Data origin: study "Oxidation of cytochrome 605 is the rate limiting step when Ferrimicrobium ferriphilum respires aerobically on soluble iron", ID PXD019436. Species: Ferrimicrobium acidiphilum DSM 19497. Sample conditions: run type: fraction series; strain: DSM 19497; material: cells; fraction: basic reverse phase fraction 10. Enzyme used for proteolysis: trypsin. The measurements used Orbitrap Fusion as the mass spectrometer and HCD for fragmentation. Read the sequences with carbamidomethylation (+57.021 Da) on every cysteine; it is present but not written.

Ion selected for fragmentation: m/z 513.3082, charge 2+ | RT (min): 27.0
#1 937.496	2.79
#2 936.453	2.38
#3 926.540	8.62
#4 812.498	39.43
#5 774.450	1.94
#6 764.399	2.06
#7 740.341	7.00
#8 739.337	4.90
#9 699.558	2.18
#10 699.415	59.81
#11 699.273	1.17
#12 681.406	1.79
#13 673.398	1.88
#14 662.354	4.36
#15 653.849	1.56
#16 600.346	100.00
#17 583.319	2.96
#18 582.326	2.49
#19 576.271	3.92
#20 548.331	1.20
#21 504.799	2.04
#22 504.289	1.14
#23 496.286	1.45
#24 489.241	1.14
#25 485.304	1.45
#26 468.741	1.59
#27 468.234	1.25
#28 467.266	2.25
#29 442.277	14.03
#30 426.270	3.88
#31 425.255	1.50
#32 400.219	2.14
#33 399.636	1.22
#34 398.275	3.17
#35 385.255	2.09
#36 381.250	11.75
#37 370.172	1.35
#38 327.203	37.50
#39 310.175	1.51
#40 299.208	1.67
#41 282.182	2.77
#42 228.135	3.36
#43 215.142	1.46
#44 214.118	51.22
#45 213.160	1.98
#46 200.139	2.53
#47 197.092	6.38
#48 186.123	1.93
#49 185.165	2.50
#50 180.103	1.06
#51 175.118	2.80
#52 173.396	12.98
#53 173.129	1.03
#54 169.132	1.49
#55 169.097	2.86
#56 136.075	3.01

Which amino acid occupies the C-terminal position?
That is arginine (R).

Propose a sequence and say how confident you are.
VNLVSAGPIR [0.99]

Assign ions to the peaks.
600.346 is y6; 699.415 is y7; 214.118 is b2; 812.498 is y8; 327.203 is b3; 442.277 is y4; 926.540 is y9; 197.092 is b2-17; 426.270 is b4; 228.135 is internal NL; 398.275 is a4; 583.319 is y6-17; 175.118 is y1; 200.139 is internal NL-28; 185.165 is internal LV-28; 385.255 is y3; 504.799 is parent-17(2+); 213.160 is internal LV; 186.123 is a2; 681.406 is y7-18; 299.208 is a3; 310.175 is b3-17